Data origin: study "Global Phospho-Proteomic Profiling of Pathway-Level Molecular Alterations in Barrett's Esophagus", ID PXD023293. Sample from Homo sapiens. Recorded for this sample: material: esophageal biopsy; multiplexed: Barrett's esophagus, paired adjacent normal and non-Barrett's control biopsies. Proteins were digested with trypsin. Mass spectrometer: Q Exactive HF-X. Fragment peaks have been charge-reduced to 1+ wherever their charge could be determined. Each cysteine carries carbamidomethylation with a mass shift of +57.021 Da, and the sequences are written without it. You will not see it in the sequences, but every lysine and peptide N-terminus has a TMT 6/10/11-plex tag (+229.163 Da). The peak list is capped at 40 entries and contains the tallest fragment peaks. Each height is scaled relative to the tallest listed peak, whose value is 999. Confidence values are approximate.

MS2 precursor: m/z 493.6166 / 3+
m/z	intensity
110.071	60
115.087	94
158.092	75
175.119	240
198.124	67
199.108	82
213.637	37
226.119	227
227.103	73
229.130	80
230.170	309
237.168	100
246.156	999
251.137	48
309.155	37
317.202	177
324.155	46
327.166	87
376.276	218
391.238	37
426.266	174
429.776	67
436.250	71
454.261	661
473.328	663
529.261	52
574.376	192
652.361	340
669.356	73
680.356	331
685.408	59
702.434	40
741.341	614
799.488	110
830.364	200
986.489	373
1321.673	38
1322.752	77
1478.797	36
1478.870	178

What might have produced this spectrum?
SHPEPQTPK
Confidence: confident

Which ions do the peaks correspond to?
[(376.276, "y1"), (473.328, "y2"), (237.168, "y2²⁺"), (574.376, "y3"), (702.434, "y4"), (799.488, "y5"), (317.202, "b1"), (454.261, "b2"), (680.356, "b4"), (685.408, "y4-NH3"), (391.238, "y5-H2O²⁺"), (436.250, "b2-H2O"), (426.266, "a2"), (652.361, "a4"), (309.155, "int PQT-H2O"), (324.155, "int PEP"), (327.166, "int PQT"), (110.071, "imm H"), (230.170, "tag ion")]

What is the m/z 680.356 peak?
m/z 680.356: b4, the first 4 residues (SHPE), charge 1+.

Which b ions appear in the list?
b1, b2 and b4.

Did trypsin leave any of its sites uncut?
None were missed.

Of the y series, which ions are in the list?
y1, y2, y3, y4 and y5.